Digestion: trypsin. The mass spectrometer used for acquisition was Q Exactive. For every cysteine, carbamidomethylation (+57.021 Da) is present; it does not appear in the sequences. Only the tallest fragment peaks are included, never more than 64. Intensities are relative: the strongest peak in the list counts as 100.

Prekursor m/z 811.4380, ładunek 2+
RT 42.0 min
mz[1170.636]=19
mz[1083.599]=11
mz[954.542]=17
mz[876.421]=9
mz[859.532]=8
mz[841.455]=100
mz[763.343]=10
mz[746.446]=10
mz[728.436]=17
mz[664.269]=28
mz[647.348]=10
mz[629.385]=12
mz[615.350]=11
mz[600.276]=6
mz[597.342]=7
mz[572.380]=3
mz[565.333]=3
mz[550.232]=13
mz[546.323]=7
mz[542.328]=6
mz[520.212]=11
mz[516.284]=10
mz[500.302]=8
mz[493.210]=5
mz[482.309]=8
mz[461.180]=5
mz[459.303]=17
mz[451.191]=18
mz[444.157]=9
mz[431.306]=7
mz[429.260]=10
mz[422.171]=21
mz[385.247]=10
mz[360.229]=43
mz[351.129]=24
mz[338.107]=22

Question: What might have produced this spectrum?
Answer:
1. FVLVSSILVNGAAM[Oxidation]GQ (99%)

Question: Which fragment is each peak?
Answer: 351.129 (y3), 422.171 (y4), 493.210 (y5), 550.232 (y6), 664.269 (y7), 763.343 (y8), 876.421 (y9), 360.229 (b3), 459.303 (b4), 546.323 (b5), 746.446 (b7), 859.532 (b8), 600.276 (y7-CH4SO), 615.350 (b6-H2O), 728.436 (b7-H2O), 431.306 (a4)

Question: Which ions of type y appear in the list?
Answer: y3, y4, y5, y6, y7, y8 and y9.

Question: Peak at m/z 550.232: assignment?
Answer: Peak at m/z 550.232, assigned y6: the last 6 residues (GAAMGQ), charge 1+.